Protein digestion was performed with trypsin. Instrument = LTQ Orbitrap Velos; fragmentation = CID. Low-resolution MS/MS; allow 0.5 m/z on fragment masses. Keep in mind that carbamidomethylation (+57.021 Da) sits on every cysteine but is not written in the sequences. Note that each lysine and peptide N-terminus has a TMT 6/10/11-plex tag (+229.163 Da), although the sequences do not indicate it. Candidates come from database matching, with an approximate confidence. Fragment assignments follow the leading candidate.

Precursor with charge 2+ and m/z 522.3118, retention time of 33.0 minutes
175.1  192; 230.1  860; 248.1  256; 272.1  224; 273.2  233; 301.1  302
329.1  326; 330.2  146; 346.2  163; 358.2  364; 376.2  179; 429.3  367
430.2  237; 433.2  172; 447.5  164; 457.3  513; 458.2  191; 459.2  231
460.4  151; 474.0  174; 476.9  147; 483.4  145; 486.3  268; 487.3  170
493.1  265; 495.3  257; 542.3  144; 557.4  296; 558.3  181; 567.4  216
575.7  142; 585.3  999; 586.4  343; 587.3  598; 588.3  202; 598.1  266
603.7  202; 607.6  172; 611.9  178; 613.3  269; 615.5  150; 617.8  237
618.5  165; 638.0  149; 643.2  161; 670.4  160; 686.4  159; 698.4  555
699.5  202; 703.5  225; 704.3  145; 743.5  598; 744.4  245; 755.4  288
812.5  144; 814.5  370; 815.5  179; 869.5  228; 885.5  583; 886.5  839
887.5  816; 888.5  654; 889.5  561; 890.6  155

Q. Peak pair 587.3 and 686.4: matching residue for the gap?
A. The gap comes to 99.1. The residue that fits is valine (V), residue mass 99.1.

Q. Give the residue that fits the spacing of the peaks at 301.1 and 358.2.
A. gap=57.1; residue=glycine (G); residue mass=57.0

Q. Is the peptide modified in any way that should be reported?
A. The answer is no.

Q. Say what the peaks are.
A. 175.1 [y_1+], 346.2 [y_4+], 459.2 [y_5+], 230.1 [y_5++], 587.3 [y_7+], 686.4 [y_8+], 743.5 [y_9+], 301.1 [b_1+], 358.2 [b_2+], 457.3 [b_3+], 585.3 [b_5+], 698.4 [b_6+], 755.4 [b_7+], 812.5 [b_8+], 869.5 [b_9+], 272.1 [y_3-NH3+], 567.4 [b_5-H2O+], 273.2 [a_1+], 429.3 [a_3+], 486.3 [a_4+], 670.4 [a_6+], 458.2 [b_3+ 13C], 586.4 [b_5+ 13C], 588.3 [y_7+ 13C], 699.5 [b_6+ 13C], 744.4 [y_9+ 13C]

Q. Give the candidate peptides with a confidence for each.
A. AGVGAIGGGR
Reliability: 0.99

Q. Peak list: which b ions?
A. b1, b2, b3, b5, b6, b7, b8 and b9.

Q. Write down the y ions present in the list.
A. y1, y4, y5, y7, y8 and y9.

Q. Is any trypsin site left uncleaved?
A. No site was missed.

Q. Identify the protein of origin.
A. Cysteinyl-tRNA ligase anticodon binding domain-containing protein (PCAL00307_LOCUS9988, A0A7S4E7J2), residues 424 to 433.